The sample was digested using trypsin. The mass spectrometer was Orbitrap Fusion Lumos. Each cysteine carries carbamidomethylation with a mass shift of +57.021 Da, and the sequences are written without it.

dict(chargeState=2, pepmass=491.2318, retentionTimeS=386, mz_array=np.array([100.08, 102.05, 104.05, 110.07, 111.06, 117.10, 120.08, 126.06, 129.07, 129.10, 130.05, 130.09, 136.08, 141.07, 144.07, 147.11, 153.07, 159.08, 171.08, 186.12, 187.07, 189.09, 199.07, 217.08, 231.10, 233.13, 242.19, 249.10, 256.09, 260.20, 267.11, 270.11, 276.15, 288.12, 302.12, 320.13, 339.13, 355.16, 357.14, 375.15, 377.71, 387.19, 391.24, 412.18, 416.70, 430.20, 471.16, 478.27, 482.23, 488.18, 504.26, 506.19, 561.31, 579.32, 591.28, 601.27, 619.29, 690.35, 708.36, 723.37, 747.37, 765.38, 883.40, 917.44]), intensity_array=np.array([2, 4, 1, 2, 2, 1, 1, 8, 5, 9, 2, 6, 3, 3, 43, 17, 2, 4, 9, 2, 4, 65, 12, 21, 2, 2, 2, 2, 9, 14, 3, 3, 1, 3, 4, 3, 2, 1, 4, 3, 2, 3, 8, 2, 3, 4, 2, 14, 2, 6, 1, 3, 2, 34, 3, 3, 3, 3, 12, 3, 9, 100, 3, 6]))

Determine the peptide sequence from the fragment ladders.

Charge 2+ and m/z 491.2318 put the neutral mass of the precursor at 980.449 Da.

Reading the y ions from the C-terminus, with water plus a proton (19.018) as the start:
y1 147.11: +128.09 = K
y2 260.20: +113.09 = L/I
y3 391.24: +131.04 = M
y4 478.27: +87.03 = S
y5 579.32: +101.05 = T
y6 708.36: +129.04 = E
y7 765.38: +57.02 = G
Last y ion to MH+: 216.08 = maybe D + T, or E + S; order not shown

Together the steps give {216.08}GETSMLK, with each open stretch written as its mass. I and L are not distinguished.

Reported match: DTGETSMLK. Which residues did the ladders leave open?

216.08 Da is DT, whose residues add up to 216.075.
Peptide mass: 980.448 Da (calculated).

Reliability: confident
Labelled peaks:
102.05: imm E
104.05: imm M
129.10: y1-H2O
130.09: y1-NH3
141.07: int(TG-H2O)
147.11: y1
159.08: int(TG)
187.07: int(GE)
189.09: a2
199.07: b2-H2O
217.08: b2
231.10: int(ET)
242.19: y2-H2O
256.09: b3-H2O
260.20: y2
270.11: int(TGE-H2O)
288.12: int(TGE)
302.12: int(TSM-H2O)
320.13: int(TSM)
375.15: int(GETS)
391.24: y3
478.27: y4
482.23: prec-H2O^2+
561.31: y5-H2O
579.32: y5
690.35: y6-H2O
708.36: y6
747.37: y7-H2O
765.38: y7